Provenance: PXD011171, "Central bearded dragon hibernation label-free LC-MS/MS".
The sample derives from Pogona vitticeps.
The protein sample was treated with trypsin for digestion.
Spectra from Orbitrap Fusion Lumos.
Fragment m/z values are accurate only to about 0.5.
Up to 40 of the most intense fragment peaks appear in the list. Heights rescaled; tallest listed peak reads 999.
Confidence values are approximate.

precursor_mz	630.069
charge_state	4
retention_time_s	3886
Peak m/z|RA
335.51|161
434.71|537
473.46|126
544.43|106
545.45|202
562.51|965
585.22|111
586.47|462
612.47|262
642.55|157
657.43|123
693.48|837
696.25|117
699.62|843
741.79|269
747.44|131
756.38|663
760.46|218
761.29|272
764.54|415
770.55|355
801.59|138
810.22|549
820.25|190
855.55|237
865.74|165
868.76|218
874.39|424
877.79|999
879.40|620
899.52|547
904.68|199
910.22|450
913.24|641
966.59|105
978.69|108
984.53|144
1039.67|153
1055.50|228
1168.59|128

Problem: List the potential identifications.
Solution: GASKEILAEVERNLQDAMQVC(+57.02)R, probability 99%

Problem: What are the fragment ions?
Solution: 335.51 [y2], 562.51 [y4], 693.48 [y5], 764.54 [y6], 879.40 [y7], 696.25 [y11(2+)], 760.46 [y12(2+)], 810.22 [y13(2+)], 874.39 [y14(2+)], 910.22 [y15(2+)], 966.59 [y16(2+)], 473.46 [b5], 586.47 [b6], 770.55 [b8], 899.52 [b9], 642.55 [b12(2+)], 756.38 [b14(2+)], 820.25 [b15(2+)], 877.79 [b16(2+)], 913.24 [b17(2+)], 978.69 [b18(2+)], 544.43 [y4-18], 545.45 [y4-17], 865.74 [y14-18(2+)], 868.76 [b16-18(2+)], 699.62 [b7 or b13(2+)]

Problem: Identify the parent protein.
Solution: T-complex protein 1 subunit gamma (CCT3, A0ABM5F486), residues 378 to 399.